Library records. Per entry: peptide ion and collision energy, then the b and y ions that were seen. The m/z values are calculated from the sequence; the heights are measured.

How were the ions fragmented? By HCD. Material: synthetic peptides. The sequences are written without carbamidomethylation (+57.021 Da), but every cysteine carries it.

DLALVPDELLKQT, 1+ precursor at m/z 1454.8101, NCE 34
300.155(100)[b3+] 413.239(76)[b4+]
943.509(42)[y8+] 376.219(30)[y3+]
512.308(25)[b5+] 229.118(17)[b2+]
489.303(10)[y4+] 1335.752(7)[b12+]
248.124(7)[y2+] 731.430(6)[y6+]
966.514(5)[b9+] 602.387(5)[y5+]
853.430(5)[b8+] 1042.578(3)[y9+]
1079.598(2)[b10+] 1155.662(1)[y10+]
1226.699(1)[y11+] 1207.693(1)[b11+]
846.457(1)[y7+] 1339.783(1)[y12+]
609.361(1)[b6+] 120.066(1)[y1+]

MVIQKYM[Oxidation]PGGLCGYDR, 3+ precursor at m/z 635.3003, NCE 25
837.392(100)[y14++] 231.116(29)[b2+]
780.850(23)[y13++] 994.441(22)[y9+]
886.927(21)[y15++] 716.821(19)[y12++]
497.724(18)[y9++] 670.261(12)[y5+]
840.367(9)[y7+] 910.453(7)[b7+]
344.200(4)[b3+] 1304.540(4)[y11+]
175.119(3)[y1+] 510.231(2)[y4+]
897.388(2)[y8+] 455.730(2)[b7++]
335.634(2)[y5++]

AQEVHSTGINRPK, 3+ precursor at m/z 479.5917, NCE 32
505.281(100)[y9++] 619.336(91)[y11++]
872.495(77)[y8+] 200.103(58)[b2+]
684.415(55)[y6+] 514.310(54)[y4+]
785.463(43)[y7+] 554.815(28)[y10++]
683.365(19)[y12++] 244.166(15)[y2+]
329.146(12)[b3+] 436.751(11)[y8++]
627.394(11)[y5+] 1009.554(11)[y9+]
462.233(8)[b9++] 400.267(8)[y3+]
810.374(6)[b8+] 342.711(6)[y6++]
393.235(4)[y7++] 147.113(4)[y1+]
314.200(4)[y5++] 565.273(4)[b5+]
257.658(3)[y4++] 597.305(2)[b11++]
283.140(2)[b5++] 1108.622(2)[y10+]
652.305(1)[b6+] 428.214(1)[b4+]
326.656(1)[b6++] 645.831(1)[b12++]

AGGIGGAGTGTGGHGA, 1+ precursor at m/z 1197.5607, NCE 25
1051.492(100)[b14+] 899.397(56)[y12+]
714.317(46)[y9+] 556.247(38)[y7+]
1069.502(32)[y14+] 1108.513(29)[b15+]
657.295(22)[y8+] 842.375(22)[y11+]
499.226(18)[y6+] 785.354(16)[y10+]
398.178(14)[y5+] 1126.524(11)[y15+]
914.433(11)[b13+] 1012.481(10)[y13+]
284.135(8)[y3+] 800.390(7)[b11+]

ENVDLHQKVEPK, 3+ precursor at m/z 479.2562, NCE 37
244.166(100)[y2+] 147.113(33)[y1+]
433.248(28)[y7++] 547.304(18)[y9++]
728.430(14)[y6+] 489.790(14)[y8++]
600.372(12)[y5+] 472.277(11)[y4+]
244.093(9)[b2+] 865.489(7)[y7+]
373.208(7)[y3+] 596.838(6)[y10++]
187.108(4)[y3++]

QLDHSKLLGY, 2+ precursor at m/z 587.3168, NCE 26
182.081(100)[y1+] 239.103(47)[y2+]
932.484(29)[y8+] 468.269(25)[b8++]
680.398(25)[y6+] 496.780(21)[b9++]
822.447(18)[b7+] 466.745(18)[y8++]
935.531(16)[b8+] 709.363(13)[b6+]
352.187(12)[y3+] 242.150(10)[b2+]

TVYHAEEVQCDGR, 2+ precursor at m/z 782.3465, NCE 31
1063.447(100)[y9+] 600.757(69)[y10++]
992.410(55)[y8+] 682.288(35)[y11++]
1200.506(31)[y10+] 232.140(30)[y2+]
863.368(18)[y7+] 1363.570(17)[y11+]
201.123(15)[b2+] 734.325(14)[y6+]
501.246(13)[b4+] 635.257(11)[y5+]
572.283(10)[b5+] 507.198(9)[y4+]
830.368(9)[b7+] 701.325(7)[b6+]
929.436(6)[b8+]

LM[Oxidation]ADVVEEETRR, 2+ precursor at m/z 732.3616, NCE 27
509.270(100)[y8++] 602.302(25)[y10++]
1289.604(15)[b11+] 432.268(13)[y3+]
675.820(13)[y11++] 561.310(12)[y4+]
690.353(12)[y5+] 261.127(11)[b2+]
1203.596(7)[y10+] 566.783(6)[y9++]
918.464(6)[y7+] 447.191(6)[b4+]
546.259(4)[b5+]

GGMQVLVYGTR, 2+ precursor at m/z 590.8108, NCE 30
708.404(100)[y6+] 807.472(56)[y7+]
595.320(47)[y5+] 496.251(44)[y4+]
935.531(17)[y8+] 333.188(17)[y3+]
374.149(16)[b4+] 473.218(11)[b5+]
246.091(11)[b3+] 586.302(6)[b6+]
175.119(5)[y1+] 685.370(2)[b7+]
276.167(2)[y2+] 468.269(1)[y8++]
1066.571(1)[y9+] 533.789(1)[y9++]
848.433(1)[b8+] 354.706(1)[y6++]
115.050(1)[b2+]

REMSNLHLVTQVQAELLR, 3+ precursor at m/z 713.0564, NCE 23
491.250(100)[b8++] 540.785(95)[b9++]
704.872(84)[b12++] 434.708(80)[b7++]
1057.600(61)[y9+] 703.909(47)[y12++]
729.425(40)[y6+] 1156.668(40)[y10+]
828.494(37)[y7+] 655.338(33)[b11++]
591.308(33)[b10++] 956.552(26)[y8+]
768.901(25)[b13++] 731.350(24)[b6+]
175.119(18)[y1+] 601.367(11)[y5+]
1269.753(10)[y11+] 288.203(10)[y2+]
925.483(9)[b16++] 982.025(8)[b17++]
804.420(7)[b14++] 401.287(6)[y3+]

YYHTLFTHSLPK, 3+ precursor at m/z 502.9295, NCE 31
244.166(100)[y2+] 590.827(42)[y10++]
575.769(30)[b9++] 147.113(28)[y1+]
444.282(26)[y4+] 464.193(24)[b3+]
829.457(24)[y7+] 581.341(21)[y5+]
291.174(21)[y5++] 682.388(20)[y6+]
1043.588(19)[y9+] 522.298(19)[y9++]
942.541(16)[y8+] 532.253(12)[b8++]
327.134(10)[b2+] 341.698(10)[y6++]
825.393(9)[b6+] 357.250(9)[y3+]
565.241(9)[b4+] 413.200(8)[b6++]
672.359(8)[y11++] 415.232(8)[y7++]
678.325(7)[b5+] 471.774(6)[y8++]
632.311(5)[b10++] 926.441(4)[b7+]

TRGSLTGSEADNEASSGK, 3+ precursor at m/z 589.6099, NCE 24
807.348(100)[y8+] 578.278(89)[y6+]
878.385(89)[y9+] 445.222(54)[b9++]
449.235(44)[y5+] 692.321(44)[y7+]
439.696(40)[y9++] 673.363(39)[b7+]
760.395(38)[b8+] 889.437(37)[b9+]
616.341(34)[b6+] 659.797(34)[b13++]
378.198(32)[y4+] 480.741(32)[b10++]
538.254(29)[b11++] 380.701(24)[b8++]
504.217(18)[y10++] 695.316(17)[b14++]
515.294(17)[b5+] 1007.428(15)[y10+]
595.276(15)[b12++] 204.134(14)[y2+]
291.166(14)[y3+] 404.178(12)[y8++]
547.733(12)[y11++] 147.113(10)[y1+]